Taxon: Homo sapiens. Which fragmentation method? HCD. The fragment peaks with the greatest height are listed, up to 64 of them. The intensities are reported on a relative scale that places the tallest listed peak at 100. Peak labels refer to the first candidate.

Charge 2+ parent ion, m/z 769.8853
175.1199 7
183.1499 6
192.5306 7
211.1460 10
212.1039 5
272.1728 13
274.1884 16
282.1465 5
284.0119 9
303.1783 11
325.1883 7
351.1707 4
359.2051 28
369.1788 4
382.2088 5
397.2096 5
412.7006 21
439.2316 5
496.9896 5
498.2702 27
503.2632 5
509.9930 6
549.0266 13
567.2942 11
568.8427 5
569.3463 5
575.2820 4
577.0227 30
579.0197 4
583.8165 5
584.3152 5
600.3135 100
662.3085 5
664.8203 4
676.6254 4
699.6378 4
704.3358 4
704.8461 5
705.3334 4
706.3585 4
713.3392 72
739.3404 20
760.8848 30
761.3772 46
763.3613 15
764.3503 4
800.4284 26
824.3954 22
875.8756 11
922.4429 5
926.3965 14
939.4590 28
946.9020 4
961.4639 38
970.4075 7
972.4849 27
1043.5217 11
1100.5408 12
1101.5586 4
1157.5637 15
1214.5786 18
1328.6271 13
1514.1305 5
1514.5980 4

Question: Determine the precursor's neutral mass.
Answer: Multiplying (m/z − 1.00728) by 2 gives a neutral mass of 1537.756 Da.

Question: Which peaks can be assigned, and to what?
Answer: 175.1199 = y1, 183.1499 = a2, 211.1460 = b2, 212.1039 = int. PN, 325.1883 = b3, 359.2051 = y3, 382.2088 = b4, 439.2316 = b5, 503.2632 = y5, 567.2942 = b7, 600.3135 = y6, 664.8203 = y15²⁺, 704.3358 = y16-H2O²⁺, 713.3392 = y16²⁺, 739.3404 = b9, 760.8848 = precursor-H2O²⁺, 761.3772 = precursor-NH3²⁺, 800.4284 = y8, 922.4429 = b11-NH3, 939.4590 = b11, 972.4849 = y10, 1043.5217 = y11, 1100.5408 = y12, 1157.5637 = y13, 1214.5786 = y14, 1328.6271 = y15

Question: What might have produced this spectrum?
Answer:
1) LPNGGGAGDSLPGSPSR (0.99)

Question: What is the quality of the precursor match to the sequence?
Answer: The m/z should be 769.8815 in theory, so the error is +4.9 ppm.

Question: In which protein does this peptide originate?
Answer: Beta-2-syntrophin (SNTB2, Q13425), residues 73 to 89.